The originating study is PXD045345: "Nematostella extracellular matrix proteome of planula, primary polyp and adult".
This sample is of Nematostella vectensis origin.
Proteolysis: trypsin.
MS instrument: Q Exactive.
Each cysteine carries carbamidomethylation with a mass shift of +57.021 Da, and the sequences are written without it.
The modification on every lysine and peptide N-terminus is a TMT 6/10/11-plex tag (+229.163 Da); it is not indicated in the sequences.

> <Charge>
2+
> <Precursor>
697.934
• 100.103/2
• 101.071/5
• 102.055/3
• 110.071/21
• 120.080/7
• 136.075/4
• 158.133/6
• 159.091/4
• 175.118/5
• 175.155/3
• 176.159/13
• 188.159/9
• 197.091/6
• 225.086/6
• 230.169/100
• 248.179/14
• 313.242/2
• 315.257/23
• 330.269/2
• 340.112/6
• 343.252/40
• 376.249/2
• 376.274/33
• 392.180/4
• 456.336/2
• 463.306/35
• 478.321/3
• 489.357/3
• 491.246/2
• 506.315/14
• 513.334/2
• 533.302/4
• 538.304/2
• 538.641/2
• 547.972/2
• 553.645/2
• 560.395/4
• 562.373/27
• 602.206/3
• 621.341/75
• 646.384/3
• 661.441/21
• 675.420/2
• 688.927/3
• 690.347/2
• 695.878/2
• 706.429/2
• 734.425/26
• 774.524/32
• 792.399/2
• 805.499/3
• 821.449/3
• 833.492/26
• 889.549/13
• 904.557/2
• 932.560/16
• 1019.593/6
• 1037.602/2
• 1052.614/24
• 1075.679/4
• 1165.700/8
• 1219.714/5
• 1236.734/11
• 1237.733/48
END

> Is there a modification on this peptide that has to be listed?
Negative.

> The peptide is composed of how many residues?
It has 8 residues.

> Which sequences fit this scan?
LYDIVVSK, confident, 99%

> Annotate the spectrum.
imm. Y (136.075), tag ion (230.169), a1 (315.257), b1 (343.252), y1 (376.274), internal YDI (392.180), y2 (463.306), a2 (478.321), internal YDIV (491.246), b2 (506.315), y3 (562.373), b3 (621.341), y4 (661.441), p-H2O^2+ (688.927), a4 (706.429), b4 (734.425), y5 (774.524), a5 (805.499), b5 (833.492), y6 (889.549), b6 (932.560), b7 (1019.593), y7 (1052.614)